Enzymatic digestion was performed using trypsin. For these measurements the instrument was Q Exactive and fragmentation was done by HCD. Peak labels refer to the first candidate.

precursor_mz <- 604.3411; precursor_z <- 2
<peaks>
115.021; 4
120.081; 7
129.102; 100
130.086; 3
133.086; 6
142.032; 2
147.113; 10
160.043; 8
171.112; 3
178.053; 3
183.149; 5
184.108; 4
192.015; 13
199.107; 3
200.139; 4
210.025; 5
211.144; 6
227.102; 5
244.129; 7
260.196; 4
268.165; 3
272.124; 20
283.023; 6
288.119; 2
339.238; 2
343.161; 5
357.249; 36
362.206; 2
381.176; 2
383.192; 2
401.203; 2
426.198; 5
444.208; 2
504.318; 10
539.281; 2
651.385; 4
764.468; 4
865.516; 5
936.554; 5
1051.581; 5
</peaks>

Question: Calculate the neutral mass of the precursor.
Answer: That works out to 1206.668 Da: (m/z − 1.00728) × 2.

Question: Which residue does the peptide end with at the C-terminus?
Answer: The residue is lysine (K).

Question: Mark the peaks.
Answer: 147.11: y1 +K, 260.20: y2 +L, 357.25: y3 +P, 504.32: y4 +F, 651.39: y5 +F, 764.47: y6 +L, 865.52: y7 +T, 936.55: y8 +A, 1051.58: y9 +D, 272.12: b2 +(+57.02)-VD, 343.16: b3 +A, 444.21: b4 +T, 130.09: y1-NH3, 339.24: y3-H2O, 426.20: b4-H2O, 539.28: b5-H2O, 129.10: a1, 244.13: a2, 183.15: internal PL-CO, 211.14: internal PL, 288.12: internal DAT, 362.21: internal TLF, 401.20: internal DATL, 120.08: imm F

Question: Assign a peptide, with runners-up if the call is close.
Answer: (+57.02)-VDATLFFPLK (good)

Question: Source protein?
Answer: VWFD domain-containing protein (A0A1I8H5S9), residues 1317 to 1326 (shared; other genes: 3).

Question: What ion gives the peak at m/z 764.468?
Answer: The ion at m/z 764.468 is y6, corresponding to the last 6 residues (LFFPLK), charge 1+.

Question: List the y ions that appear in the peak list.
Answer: y1, y2, y3, y4, y5, y6, y7, y8 and y9.

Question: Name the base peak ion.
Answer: The annotation at m/z 129.102 is a1, which stands for the first residue (V), charge 1+, minus CO.